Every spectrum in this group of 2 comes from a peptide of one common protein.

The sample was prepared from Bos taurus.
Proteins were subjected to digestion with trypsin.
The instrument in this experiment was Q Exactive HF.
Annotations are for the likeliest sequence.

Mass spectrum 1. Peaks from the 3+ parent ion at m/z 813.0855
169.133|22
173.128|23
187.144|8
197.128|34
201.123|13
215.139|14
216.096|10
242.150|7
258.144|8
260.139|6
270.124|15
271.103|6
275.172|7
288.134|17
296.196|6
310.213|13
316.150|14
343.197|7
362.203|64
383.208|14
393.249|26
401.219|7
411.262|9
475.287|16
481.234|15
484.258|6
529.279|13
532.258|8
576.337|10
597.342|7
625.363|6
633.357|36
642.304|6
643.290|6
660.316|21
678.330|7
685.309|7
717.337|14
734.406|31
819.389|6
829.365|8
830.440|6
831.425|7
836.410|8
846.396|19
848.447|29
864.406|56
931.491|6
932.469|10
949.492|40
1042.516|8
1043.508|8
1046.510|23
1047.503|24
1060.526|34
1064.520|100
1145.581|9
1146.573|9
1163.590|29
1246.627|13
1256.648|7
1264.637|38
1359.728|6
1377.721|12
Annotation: 1064.520 y10; 362.203 y3; 864.406 b7; 949.492 y9; 1264.637 y12; 633.357 y6; 197.128 PV internal; 1060.526 b9; 734.406 y7; 848.447 y8; 1163.590 y11; 1047.503 y10-NH3; 173.128 TV-CO internal; 1046.510 y10-H2O; 169.133 PV-CO internal; 660.316 b5; 846.396 b7-H2O; 288.134 b2; 475.287 y4; 270.124 b2-H2O; 383.208 b3-H2O; 316.150 TVD internal; 717.337 b6; 215.139 TL internal; 1246.627 y12-H2O; 310.213 PVI internal; 201.123 TV internal; 529.279 b4; 1377.721 y13; 576.337 y5; 216.096 TN internal; 932.469 y9-NH3; 1146.573 y11-NH3; 1145.581 y11-H2O; 411.262 PVIT internal; 1043.508 b9-NH3; 836.410 a7; 1042.516 b9-H2O; 187.144 TL-CO internal; 258.144 y2-NH3; 831.425 y8-NH3; 401.219 b3; 1256.648 b11-H2O; 275.172 y2; 242.150 LQ internal; 343.197 TLQ internal; 643.290 b5-NH3; 642.304 b5-H2O; 931.491 y9-H2O; 830.440 y8-H2O; 260.139 a2
Peptide candidates: {"WTLQMGFPVITVDTNTGTISQK": "very strong"}

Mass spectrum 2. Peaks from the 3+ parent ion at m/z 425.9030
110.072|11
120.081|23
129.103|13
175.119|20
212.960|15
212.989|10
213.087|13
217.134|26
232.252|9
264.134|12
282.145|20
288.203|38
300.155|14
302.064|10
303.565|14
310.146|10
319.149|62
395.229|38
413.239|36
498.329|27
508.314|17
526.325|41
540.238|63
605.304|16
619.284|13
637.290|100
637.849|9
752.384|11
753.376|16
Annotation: 637.290 y5; 540.238 y4; 319.149 y5(2+); 526.325 b5; 395.229 b4-H2O; 413.239 b4; 498.329 a5; 175.119 y1; 282.145 PTT-H2O internal; 508.314 b5-H2O; 300.155 PTT internal; 619.284 y5-H2O; 213.087 PD internal; 310.146 y5-H2O(2+)
Peptide candidates: {"LPTTLLPDSYR": "very strong"}

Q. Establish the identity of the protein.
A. Aminopeptidase N (ANPEP, P79098).

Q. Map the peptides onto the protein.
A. LPTTLLPDSYR (73-83), WTLQMGFPVITVDTNTGTISQK (541-562).

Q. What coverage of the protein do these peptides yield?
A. The coverage comes to 33 of 965 residues, or 3%.